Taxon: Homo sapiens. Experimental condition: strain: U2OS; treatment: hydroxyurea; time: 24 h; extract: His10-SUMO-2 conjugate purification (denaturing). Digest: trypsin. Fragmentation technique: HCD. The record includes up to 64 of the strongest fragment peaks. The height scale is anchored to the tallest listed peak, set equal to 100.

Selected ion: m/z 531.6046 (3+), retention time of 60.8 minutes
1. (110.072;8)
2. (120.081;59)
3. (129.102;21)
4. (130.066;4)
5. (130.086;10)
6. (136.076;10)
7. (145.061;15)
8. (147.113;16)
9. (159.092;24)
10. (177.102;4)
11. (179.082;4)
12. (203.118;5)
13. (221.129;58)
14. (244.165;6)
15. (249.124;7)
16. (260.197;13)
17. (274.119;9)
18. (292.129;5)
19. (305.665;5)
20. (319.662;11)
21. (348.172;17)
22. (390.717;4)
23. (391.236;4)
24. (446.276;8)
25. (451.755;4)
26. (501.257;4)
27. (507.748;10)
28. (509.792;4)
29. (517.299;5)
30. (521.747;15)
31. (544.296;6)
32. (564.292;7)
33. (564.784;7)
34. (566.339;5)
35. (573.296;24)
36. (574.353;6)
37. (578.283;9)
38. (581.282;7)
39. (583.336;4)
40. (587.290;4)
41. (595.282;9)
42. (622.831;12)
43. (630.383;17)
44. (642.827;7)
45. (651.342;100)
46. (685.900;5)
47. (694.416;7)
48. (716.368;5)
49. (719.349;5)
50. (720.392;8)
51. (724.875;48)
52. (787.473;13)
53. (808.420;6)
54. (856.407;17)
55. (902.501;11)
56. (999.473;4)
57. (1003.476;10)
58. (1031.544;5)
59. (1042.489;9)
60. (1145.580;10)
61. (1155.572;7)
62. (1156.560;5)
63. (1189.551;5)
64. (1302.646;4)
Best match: (carb)-TFGVNEYRHWIK (99%)
Molecular formula: C74H105N21O19
Monoisotopic mass: 1591.7896 Da
Share of listed intensity explained: 57%
Backbone bonds with an ion: 10 of 11
Source protein: Transcription initiation factor TFIID subunit 2 (TAF2, Q6P1X5)
Residues: 385-396
Organism: Homo sapiens
Observed mass: 1591.792 Da
Order not fixed by the main ion series: Y7-R8
Fragment matches: {"y1": 147.11, "y2": 260.20, "y3": 446.28, "y4": 583.34, "y6": 902.50, "y6^2": 451.76, "y7": 1031.54, "y8": 1145.58, "y8^2": 573.30, "y9^2": 622.83, "y10^2": 651.34, "y11^2": 724.88, "b1": 145.06, "b2": 292.13, "y1-H2O": 129.10, "y1-NH3": 130.09, "y8-H2O^2": 564.29, "y8-NH3^2": 564.78, "y10-NH3^2": 642.83, "y11-NH3^2": 716.37, "b2-H2O": 274.12, "Imm-H": 110.07, "Imm-F": 120.08, "Imm-Y": 136.08, "Imm-W": 159.09}